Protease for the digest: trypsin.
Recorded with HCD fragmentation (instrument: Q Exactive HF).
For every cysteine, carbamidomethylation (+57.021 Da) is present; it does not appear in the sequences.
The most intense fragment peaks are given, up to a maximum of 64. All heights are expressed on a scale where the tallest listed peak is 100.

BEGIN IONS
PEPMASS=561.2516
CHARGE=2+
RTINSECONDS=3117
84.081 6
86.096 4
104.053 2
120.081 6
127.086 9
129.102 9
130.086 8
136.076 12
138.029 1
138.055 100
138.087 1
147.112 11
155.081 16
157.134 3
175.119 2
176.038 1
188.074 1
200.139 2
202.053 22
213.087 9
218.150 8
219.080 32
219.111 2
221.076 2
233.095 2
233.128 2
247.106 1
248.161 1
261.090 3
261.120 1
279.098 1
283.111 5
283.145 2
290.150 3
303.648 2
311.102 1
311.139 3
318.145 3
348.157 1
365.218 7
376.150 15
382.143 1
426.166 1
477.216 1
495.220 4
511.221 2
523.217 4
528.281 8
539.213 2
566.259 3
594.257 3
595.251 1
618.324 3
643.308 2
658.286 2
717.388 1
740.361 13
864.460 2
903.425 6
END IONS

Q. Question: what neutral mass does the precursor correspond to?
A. The neutral mass is 1120.489 Da, from (m/z − 1.00728) × 2.

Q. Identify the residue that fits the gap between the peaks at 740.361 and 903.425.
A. The gap amounts to 163.064; the matching residue is tyrosine (Y) at residue mass 163.063.

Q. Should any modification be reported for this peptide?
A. The answer is yes: oxidation on M2.

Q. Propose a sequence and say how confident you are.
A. AM(+15.99)YPDYFAK 99%

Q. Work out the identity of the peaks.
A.
* 84.081 = imm. K-NH3
* 104.053 = imm. M
* 120.081 = imm. F
* 129.102 = y1-H2O
* 130.086 = y1-NH3
* 136.076 = imm. Y
* 147.112 = y1
* 155.081 = b2-CH4SO
* 200.139 = y2-H2O
* 218.150 = y2
* 219.080 = b2
* 318.145 = b3-CH4SO
* 365.218 = y3
* 376.150 = internal YPD
* 382.143 = b3
* 426.166 = internal DYF
* 523.217 = internal PDYF
* 528.281 = y4
* 539.213 = internal YPDY
* 594.257 = internal PDYFA
* 643.308 = y5
* 740.361 = y6
* 903.425 = y7

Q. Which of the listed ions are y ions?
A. y1, y2, y3, y4, y5, y6 and y7.

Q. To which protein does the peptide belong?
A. NADH dehydrogenase [ubiquinone] 1 beta subcomplex subunit 9 (NDUFB9, Q9Y6M9, Homo sapiens), residues 113 to 121.